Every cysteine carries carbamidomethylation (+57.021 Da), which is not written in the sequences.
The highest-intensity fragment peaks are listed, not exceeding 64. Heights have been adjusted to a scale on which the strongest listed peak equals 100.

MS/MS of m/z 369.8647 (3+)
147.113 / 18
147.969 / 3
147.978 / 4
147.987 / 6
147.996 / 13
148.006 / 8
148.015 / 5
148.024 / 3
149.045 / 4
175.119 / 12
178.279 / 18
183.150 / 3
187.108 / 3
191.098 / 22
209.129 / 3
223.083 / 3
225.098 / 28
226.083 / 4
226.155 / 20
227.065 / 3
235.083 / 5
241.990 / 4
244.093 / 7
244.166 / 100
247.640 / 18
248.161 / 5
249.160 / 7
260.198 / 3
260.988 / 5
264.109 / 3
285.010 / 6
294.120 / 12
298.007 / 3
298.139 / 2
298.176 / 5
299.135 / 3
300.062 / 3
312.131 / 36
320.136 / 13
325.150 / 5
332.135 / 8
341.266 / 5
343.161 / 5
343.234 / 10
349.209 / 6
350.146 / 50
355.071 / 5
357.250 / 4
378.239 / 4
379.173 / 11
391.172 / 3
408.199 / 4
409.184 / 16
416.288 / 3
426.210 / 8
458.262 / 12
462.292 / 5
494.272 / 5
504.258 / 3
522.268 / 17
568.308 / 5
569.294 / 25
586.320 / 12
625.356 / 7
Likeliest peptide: SHSPIQDVPK (near certain)
Mods: none
Molecular formula: C48H78N14O16
Mass error: +0.2 ppm
Backbone bonds with an ion: 8 of 9
Taxon: Homo sapiens
Peak assignments:
ion	m/z
y1	147.113
y2	244.166
y3	343.234
y4	458.262
y5	586.320
b2	225.098
b3	312.131
b4	409.184
b5	522.268
y2-H2O	226.155
y5-H2O	568.308
y5-NH3	569.294
b3-H2O	294.120
b4-H2O	391.172
b5-H2O	504.258
a5	494.272
int. QD	244.093
int. SPI	298.176
int. QDV	343.161

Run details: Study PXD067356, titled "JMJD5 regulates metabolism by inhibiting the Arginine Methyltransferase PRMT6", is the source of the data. The study covers Homo sapiens and Mus musculus. The sample: genotype: JMJD5 wild type. Cleaved with trypsin. Spectra from Orbitrap Fusion Lumos, fragmentation method HCD.